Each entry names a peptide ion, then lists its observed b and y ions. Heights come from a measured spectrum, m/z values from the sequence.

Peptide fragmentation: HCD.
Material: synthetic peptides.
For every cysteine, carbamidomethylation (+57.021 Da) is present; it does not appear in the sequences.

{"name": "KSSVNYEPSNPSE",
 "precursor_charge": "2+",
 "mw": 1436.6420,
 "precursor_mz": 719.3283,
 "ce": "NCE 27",
 "msms": [[148.060, 20, "y1"], [235.092, 90, "y2"], [332.145, 999, "y3"], [402.235, 40, "b4"], [446.188, 60, "y4"], [516.278, 30, "b5"], [533.220, 10, "y5"], [553.759, 40, "b10(2+)"], [602.286, 40, "b11(2+)"], [630.273, 360, "y6"], [645.802, 20, "b12(2+)"], [679.341, 110, "b6"], [759.316, 50, "y7"], [808.384, 450, "b7"], [905.436, 20, "b8"], [992.468, 90, "b9"], [1106.511, 669, "b10"]]}

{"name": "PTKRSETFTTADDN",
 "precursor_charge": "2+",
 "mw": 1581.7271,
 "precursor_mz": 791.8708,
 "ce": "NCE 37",
 "msms": [[133.061, 999, "y1"], [199.108, 260, "b2"], [248.088, 739, "y2"], [363.115, 260, "y3"], [400.717, 200, "b7(2+)"], [434.152, 130, "y4"], [474.251, 410, "b8(2+)"], [483.304, 210, "b4"], [524.775, 569, "b9(2+)"], [535.199, 90, "y5"], [575.299, 320, "b10(2+)"], [610.817, 180, "b11(2+)"], [668.331, 270, "b12(2+)"], [699.378, 539, "b6"], [725.844, 190, "b13(2+)"], [800.426, 370, "b7"], [947.495, 779, "b8"], [1048.542, 400, "b9"], [1149.590, 270, "b10"], [1220.627, 220, "b11"], [1335.654, 350, "b12"], [1384.634, 60, "y12"], [1450.681, 110, "b13"]]}

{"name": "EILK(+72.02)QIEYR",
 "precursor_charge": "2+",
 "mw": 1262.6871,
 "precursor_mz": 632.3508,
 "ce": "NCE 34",
 "msms": [[175.119, 167, "y1"], [243.134, 298, "b2"], [338.182, 439, "y2"], [356.218, 24, "b3"], [454.745, 115, "y6(2+)"], [467.225, 275, "y3"], [511.287, 54, "y7(2+)"], [556.334, 14, "b4"], [580.309, 411, "y4"], [684.393, 20, "b5"], [708.367, 999, "y5"], [908.484, 816, "y6"], [1021.568, 782, "y7"], [1134.652, 16, "y8"]]}

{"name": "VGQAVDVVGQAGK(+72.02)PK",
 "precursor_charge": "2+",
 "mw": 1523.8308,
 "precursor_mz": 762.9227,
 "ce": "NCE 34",
 "msms": [[147.113, 82, "y1"], [157.097, 91, "b2"], [244.166, 562, "y2"], [285.156, 718, "b3"], [356.193, 650, "b4"], [444.282, 172, "y3"], [455.261, 108, "b5"], [501.303, 269, "y4"], [570.288, 273, "b6"], [572.340, 273, "y5"], [669.357, 159, "b7"], [700.399, 80, "y6"], [757.420, 939, "y7"], [856.489, 673, "y8"], [955.557, 370, "y9"], [1070.584, 999, "y10"], [1169.652, 492, "y11"], [1240.690, 355, "y12"]]}

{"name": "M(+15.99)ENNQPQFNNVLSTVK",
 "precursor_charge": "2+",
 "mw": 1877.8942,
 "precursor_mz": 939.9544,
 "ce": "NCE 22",
 "msms": [[147.113, 20, "y1"], [246.181, 20, "y2"], [277.085, 40, "b2"], [347.229, 50, "y3"], [391.128, 50, "b3"], [434.261, 130, "y4"], [505.171, 80, "b4"], [547.345, 90, "y5"], [623.843, 30, "y11(2+)"], [633.230, 609, "b5"], [646.413, 20, "y6"], [687.872, 20, "y12(2+)"], [760.456, 40, "y7"], [801.915, 80, "y14(2+)"], [858.341, 30, "b7"], [874.499, 90, "y8"], [1005.409, 30, "b8"], [1021.568, 80, "y9"], [1119.452, 20, "b9"], [1149.626, 30, "y10"], [1246.679, 999, "y11"], [1332.564, 40, "b11"], [1374.738, 70, "y12"], [1445.648, 40, "b12"], [1488.781, 50, "y13"], [1532.680, 10, "b13"], [1602.823, 10, "y14"], [1732.796, 10, "b15"]]}

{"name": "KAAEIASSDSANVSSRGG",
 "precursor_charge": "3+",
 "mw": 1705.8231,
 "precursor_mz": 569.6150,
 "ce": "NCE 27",
 "msms": [[133.061, 10, "y2"], [281.651, 30, "y6(2+)"], [289.162, 20, "y3"], [292.674, 20, "b6(2+)"], [336.190, 30, "b7(2+)"], [338.672, 40, "y7(2+)"], [374.191, 10, "y8(2+)"], [376.194, 170, "y4"], [400.219, 50, "b4"], [437.219, 30, "b9(2+)"], [463.226, 999, "y5"], [480.735, 110, "b10(2+)"], [513.303, 130, "b5"], [516.254, 30, "b11(2+)"], [562.294, 270, "y6"], [573.275, 100, "b12(2+)"], [584.340, 130, "b6"], [622.810, 100, "b13(2+)"], [666.326, 10, "b14(2+)"], [671.372, 70, "b7"], [676.337, 340, "y7"], [747.374, 60, "y8"], [758.404, 30, "b8"], [787.892, 20, "b16(2+)"], [834.406, 30, "y9"], [873.431, 90, "b9"], [949.433, 10, "y10"], [960.463, 80, "b10"], [1031.500, 100, "b11"], [1145.543, 90, "b12"]]}